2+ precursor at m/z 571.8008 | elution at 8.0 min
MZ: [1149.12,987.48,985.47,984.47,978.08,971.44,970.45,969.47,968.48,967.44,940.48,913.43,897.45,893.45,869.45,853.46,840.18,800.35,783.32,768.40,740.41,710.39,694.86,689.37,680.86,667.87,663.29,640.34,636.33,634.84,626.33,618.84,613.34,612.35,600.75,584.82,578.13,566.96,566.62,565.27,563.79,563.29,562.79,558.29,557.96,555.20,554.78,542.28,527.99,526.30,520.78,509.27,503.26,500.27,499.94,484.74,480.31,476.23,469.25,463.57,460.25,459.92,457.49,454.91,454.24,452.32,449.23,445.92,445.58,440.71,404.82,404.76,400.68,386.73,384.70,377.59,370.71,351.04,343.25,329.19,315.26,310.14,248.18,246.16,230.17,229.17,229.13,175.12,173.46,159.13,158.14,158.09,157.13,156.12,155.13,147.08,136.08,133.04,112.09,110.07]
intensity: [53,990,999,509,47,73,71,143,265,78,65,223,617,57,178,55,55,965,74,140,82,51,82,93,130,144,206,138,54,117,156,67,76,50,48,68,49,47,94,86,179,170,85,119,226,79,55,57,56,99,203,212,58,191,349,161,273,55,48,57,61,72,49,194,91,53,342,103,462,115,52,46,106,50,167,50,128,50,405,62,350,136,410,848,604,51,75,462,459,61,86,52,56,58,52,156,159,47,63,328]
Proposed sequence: (+229.16)-IHC(+57.02)QEAR [99%]
Precursor error: +0.5 ppm
Matched intensity: 45%
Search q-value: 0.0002
Source protein: Leucine-rich repeat transmembrane protein CCDC168 (CCDC168, Q8NDH2)
Protein positions: 5508-5514
Organism: Homo sapiens
Precursor neutral mass: 1141.587 Da
Residues the ladder does not order: none
Peak identities: 110.07 H immonium | 112.09 R-NH3 immonium | 133.04 C(cam) immonium | 158.09 y1-NH3 | 175.12 y1 | 229.13 y2-NH3 | 230.17 intact tag | 246.16 y2 | 315.26 a1 | 343.25 b1 | 384.70 b4++ | 400.68 y6++ | 440.71 b5-NH3++ | 449.23 b5++ | 452.32 a2 | 476.23 b6-NH3++ | 480.31 b2 | 484.74 b6++ | 503.26 y4 | 555.20 HC(+57.02)QE internal | 562.79 precursor-H2O++ | 563.29 precursor-NH3++ | 563.79 precursor-NH3++ isotope | 612.35 a3 | 640.34 b3 | 663.29 y5 | 740.41 a4 | 768.40 b4 | 783.32 y6-NH3 | 800.35 y6 | 869.45 a5 | 897.45 b5 | 968.48 b6

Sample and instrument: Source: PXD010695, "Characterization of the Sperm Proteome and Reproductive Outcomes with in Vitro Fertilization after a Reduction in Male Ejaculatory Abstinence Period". Source species: Homo sapiens. Experimental condition: material: sperm from semen; clinical group: normal. The proteins were cleaved with trypsin. MS/MS on Orbitrap Fusion, fragmentation by HCD.